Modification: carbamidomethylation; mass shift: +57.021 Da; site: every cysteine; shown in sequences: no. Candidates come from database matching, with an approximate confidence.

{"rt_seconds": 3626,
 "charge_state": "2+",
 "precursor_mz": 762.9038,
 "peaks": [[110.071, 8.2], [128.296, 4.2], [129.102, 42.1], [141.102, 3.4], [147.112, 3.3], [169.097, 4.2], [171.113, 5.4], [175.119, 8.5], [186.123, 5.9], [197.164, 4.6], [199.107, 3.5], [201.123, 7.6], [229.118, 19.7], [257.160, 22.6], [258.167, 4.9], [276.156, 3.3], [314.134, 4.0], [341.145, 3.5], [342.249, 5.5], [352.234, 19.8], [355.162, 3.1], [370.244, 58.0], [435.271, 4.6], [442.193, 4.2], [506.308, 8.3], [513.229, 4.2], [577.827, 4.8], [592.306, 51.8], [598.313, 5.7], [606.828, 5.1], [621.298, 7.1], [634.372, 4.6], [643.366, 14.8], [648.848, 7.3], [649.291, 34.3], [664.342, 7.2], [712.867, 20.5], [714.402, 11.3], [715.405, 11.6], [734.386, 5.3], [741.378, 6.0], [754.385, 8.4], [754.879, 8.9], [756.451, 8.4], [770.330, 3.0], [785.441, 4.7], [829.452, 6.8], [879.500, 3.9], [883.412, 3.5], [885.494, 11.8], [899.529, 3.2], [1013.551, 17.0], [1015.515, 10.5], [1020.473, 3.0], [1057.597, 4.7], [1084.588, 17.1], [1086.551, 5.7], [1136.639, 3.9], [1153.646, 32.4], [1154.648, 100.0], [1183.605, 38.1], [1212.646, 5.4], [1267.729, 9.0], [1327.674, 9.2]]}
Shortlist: {"EVIPAGEGQVELQR": "90%"}
Formula: C65H109N19O23 | Share of listed intensity explained: 21% | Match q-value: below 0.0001
Ions assigned: {"y11^2": 592.306, "y11": 1183.605, "b2": 229.118, "y9": 1015.515, "y1": 175.119, "precursor-NH3^2": 754.385, "a2": 201.123, "y12^2": 648.848, "y7": 829.452, "y10": 1086.551, "int. PAGE": 355.162}
Probably co-isolated: AGKLPGTLAPELVEK/2 at m/z 761.94, with y1 147.112, b3 257.160, y2 276.156, b4 370.244, y6 714.402, y7 785.441, y11 1153.646

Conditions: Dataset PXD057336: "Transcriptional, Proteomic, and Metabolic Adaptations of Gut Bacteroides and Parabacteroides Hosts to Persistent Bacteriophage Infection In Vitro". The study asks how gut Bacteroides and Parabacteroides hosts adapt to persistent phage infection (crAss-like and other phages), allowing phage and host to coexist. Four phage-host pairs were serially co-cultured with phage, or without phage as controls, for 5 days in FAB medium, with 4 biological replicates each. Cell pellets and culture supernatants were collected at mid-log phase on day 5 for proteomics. The sample was digested using trypsin. The mass spectrometer used was Orbitrap Exploris 480, with HCD as the fragmentation method.